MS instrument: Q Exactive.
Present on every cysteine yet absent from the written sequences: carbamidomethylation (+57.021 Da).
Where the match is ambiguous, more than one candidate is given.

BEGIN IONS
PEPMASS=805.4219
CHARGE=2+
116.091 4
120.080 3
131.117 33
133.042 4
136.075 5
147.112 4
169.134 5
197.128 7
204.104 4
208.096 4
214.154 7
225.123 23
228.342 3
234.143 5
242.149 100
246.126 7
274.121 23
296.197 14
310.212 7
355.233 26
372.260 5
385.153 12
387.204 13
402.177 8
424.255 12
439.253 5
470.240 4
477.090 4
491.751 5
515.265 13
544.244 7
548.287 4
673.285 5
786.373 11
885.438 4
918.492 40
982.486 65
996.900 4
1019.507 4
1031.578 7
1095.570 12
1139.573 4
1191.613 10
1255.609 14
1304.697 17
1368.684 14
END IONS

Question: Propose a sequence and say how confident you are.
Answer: LQLCLPVLEM[Oxidation]YSK, 99%

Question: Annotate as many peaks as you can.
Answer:
242.149 b2
982.486 y8
918.492 y8-CH4SO
355.233 b3
274.121 int LC
225.123 b2-NH3
1304.697 y11-CH4SO
1368.684 y11
1255.609 y10
387.204 int LCL
515.265 b4
1095.570 y9
786.373 y6
1191.613 y10-CH4SO
402.177 int QLC
197.128 int PV
310.212 int LPV
544.244 y4
246.126 int LC-CO
214.154 a2
1031.578 y9-CH4SO
234.143 y2
673.285 y5
439.253 int PVLE
136.075 immonium Y
491.751 y8 2+
169.134 int PV-CO
548.287 y9 2+
885.438 y7
147.112 y1
470.240 int CLPV
133.042 immonium C(cam)

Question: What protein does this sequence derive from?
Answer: Exocyst complex component 6 (EXOC6, Q8TAG9), residues 132 to 144.

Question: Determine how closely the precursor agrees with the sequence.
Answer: A theoretical m/z of 805.4200 puts the error at +2.3 ppm.

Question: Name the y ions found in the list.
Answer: y1, y2, y4, y5, y6, y7, y8, y9, y10 and y11.

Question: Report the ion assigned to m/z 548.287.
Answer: The signal at m/z 548.287 is annotated y9 2+: the last 9 residues (LPVLEMYSK), charge 2+.